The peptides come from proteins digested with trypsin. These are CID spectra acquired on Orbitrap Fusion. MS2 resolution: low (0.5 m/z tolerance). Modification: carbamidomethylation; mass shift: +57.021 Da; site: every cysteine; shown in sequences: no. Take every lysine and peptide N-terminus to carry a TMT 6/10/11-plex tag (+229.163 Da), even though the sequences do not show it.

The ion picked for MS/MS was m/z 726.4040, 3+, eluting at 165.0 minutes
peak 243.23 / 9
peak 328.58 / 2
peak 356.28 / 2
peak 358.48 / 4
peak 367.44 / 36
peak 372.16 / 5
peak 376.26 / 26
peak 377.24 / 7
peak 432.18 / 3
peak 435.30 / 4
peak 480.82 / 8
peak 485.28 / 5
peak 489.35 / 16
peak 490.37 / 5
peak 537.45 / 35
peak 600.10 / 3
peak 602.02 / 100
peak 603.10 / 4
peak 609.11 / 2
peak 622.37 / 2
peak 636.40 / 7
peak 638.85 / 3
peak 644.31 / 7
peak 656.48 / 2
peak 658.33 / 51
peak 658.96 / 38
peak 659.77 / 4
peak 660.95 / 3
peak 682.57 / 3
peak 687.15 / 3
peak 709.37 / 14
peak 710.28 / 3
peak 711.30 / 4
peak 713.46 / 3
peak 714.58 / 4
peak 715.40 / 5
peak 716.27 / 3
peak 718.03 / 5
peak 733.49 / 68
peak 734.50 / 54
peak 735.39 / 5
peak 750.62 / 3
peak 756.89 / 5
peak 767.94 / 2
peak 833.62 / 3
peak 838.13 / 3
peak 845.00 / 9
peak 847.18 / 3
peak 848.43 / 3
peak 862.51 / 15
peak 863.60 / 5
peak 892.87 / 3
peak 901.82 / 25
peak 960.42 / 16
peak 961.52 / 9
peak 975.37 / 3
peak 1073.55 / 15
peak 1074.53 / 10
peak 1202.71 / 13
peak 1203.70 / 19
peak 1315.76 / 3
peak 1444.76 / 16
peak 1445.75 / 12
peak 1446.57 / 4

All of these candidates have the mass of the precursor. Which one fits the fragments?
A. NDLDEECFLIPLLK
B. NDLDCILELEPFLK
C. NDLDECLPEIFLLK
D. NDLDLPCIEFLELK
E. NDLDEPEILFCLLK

Choose B, NDLDCILELEPFLK.

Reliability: confident, 99%
Ion assignments: {"b8++": 602.02, "y4": 733.49, "b9++": 658.33, "y4++": 367.44, "b7++": 537.45, "y1": 376.26, "b13++": 901.82, "b6": 960.42, "y2": 489.35, "b10": 1444.76, "y5": 862.51, "b7": 1073.55, "b8": 1202.71, "b10 isotope": 1445.75, "b7 isotope": 1074.53, "b12++": 845.00, "b6 isotope": 961.52, "b6++": 480.82, "y1 isotope": 377.24, "y3": 636.40, "y5 isotope": 863.60, "y4-H2O": 715.40, "y2 isotope": 490.37, "b9": 1315.76, "y4-H2O isotope": 716.27}